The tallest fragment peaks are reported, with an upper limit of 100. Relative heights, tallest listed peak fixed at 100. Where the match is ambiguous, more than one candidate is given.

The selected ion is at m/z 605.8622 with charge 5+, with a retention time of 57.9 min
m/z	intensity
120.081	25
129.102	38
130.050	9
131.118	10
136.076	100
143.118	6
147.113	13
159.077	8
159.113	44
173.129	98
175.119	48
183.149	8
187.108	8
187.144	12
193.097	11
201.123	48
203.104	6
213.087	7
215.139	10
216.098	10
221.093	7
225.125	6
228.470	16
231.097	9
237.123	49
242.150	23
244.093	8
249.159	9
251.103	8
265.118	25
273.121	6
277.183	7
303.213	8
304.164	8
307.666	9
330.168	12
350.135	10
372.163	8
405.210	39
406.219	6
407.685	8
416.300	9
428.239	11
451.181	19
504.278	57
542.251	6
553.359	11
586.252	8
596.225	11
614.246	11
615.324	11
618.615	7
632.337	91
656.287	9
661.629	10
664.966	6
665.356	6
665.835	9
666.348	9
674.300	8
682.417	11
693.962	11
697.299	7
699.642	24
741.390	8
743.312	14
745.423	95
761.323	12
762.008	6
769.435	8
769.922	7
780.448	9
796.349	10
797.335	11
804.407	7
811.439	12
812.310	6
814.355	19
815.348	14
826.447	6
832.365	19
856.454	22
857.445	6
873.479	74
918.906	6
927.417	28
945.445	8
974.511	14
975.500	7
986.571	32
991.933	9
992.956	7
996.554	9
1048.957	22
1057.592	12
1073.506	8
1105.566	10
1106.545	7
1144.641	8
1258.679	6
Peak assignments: 136.076 [imm Y] | 237.123 [a2] | 175.119 [y1] | 927.417 [y15 2+] | 265.118 [b2] | 699.642 [y17 3+] | 1048.957 [y17 2+] | 451.181 [b4] | 974.511 [y7] | 811.439 [y6] | 553.359 [y4] | 614.246 [b5] | 596.225 [b5-H2O] | 661.629 [y16 3+] | 350.135 [internal YAD] | 1105.566 [y8] | 991.933 [y16 2+] | 416.300 [y3] | 586.252 [a5] | 303.213 [y2] | 618.615 [y15 3+] | 277.183 [y4 2+] | 812.310 [b7-H2O] | 918.906 [y15-NH3 2+] | 406.219 [y6 2+]
Shortlist:
1. TYADYESVNECM[+15.9949]E[-18.0106]GVCKMYEEHLKR, favoured, 65%
2. TYADYESVNECME[-18.0106]GVCKM[+15.9949]YEEHLKR, outside chance, 15%

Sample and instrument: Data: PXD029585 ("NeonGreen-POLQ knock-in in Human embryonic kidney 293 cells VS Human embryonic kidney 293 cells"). Origin (species): Homo sapiens. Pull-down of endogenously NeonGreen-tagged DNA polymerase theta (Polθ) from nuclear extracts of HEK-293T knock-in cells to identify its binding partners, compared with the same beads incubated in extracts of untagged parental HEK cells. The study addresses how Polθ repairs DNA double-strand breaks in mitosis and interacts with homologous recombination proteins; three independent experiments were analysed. Recorded for this sample: strain: HEK-293T; material: nuclear extract; extract: mNeonGreen-Trap immunoprecipitation. Proteins were subjected to digestion with trypsin. Which instrument and fragmentation? Orbitrap Exploris 480 and HCD.